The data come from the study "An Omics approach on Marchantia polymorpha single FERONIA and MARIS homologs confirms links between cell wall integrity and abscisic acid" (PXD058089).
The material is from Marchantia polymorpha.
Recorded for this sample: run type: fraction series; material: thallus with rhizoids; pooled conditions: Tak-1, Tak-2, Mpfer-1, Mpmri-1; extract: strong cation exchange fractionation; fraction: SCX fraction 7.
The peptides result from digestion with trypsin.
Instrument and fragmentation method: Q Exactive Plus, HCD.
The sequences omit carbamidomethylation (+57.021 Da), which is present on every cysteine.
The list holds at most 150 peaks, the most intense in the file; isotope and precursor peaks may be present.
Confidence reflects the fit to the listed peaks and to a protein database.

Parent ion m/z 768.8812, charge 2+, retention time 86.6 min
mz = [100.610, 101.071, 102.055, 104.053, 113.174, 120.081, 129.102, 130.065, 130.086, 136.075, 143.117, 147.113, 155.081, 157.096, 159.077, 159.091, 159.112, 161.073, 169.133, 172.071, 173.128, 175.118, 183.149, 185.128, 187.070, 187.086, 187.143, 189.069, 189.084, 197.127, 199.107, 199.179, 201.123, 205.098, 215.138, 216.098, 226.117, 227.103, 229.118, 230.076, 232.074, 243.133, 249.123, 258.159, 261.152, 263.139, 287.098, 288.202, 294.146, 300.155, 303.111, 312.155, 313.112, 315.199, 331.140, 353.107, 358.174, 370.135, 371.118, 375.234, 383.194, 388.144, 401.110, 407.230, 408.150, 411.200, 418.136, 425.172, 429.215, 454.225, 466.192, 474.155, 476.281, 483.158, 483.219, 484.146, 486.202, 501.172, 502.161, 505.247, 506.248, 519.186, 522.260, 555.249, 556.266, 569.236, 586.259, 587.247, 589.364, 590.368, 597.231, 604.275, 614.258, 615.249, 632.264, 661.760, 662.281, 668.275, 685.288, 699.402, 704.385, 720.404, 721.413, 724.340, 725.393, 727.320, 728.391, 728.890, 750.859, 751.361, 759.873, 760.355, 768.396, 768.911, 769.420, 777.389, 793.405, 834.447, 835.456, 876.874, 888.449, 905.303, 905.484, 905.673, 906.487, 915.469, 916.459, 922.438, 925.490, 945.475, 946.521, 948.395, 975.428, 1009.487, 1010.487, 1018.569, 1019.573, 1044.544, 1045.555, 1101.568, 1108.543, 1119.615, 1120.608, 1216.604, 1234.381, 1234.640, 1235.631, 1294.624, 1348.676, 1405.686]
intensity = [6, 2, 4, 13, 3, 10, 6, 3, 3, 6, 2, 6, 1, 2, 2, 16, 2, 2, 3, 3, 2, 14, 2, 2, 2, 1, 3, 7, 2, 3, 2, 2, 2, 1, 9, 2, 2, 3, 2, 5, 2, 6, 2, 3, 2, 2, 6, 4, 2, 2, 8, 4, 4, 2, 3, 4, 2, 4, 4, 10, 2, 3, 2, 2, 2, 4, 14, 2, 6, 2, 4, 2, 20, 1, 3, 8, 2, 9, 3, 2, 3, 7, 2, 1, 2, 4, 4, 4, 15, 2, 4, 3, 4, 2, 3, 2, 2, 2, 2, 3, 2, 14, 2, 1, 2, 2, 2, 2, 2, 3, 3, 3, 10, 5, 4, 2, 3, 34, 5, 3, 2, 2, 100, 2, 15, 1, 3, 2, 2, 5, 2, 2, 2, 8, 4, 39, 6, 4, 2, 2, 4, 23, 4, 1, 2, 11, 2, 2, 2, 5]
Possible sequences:
#1 MGNDTIANMITSIR (99%)
Mods: none | Chemical formula: C62H109N19O22S2 | Monoisotopic mass: 1535.7436 Da | Precursor error: +2.8 ppm | Matched intensity: 58% | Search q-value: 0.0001 | Protein: Small ribosomal subunit protein uS8c (rps8, P06362) | Position in protein: 1-14 | Neutral mass: 1535.748 Da | Order taken from the database: M1-G2
Interpreted peaks:
905.484	y8
1018.569	y9
834.447	y7
1119.615	y10
476.281	y4
589.364	y5
906.487	y8 isotope
418.136	b4
720.404	y6
175.118	y1
104.053	imm(M)
1234.640	y11
375.234	y3
215.138	int(TI)
501.172	b5-H2O
303.111	b3
519.186	b5
189.069	b2
1019.573	y9 isotope
287.098	int(GND)
230.076	int(ND)
835.456	y7 isotope
614.258	b6-H2O
1120.608	y10 isotope
288.202	y2
172.071	int(GN)
502.161	b5-NH3
632.264	b6
197.127	int(TI-H2O)
388.144	int(GNDT)
604.275	a6
759.873	precursor-H2O++
187.143	int(TI-CO)
401.110	b4-NH3
201.123	int(SI)
888.449	y8-NH3
721.413	y6 isotope
173.128	int(SI-CO)
590.368	y5 isotope
685.288	b7-H2O
161.073	a2
948.395	b9
185.128	int(IA)
1348.676	y12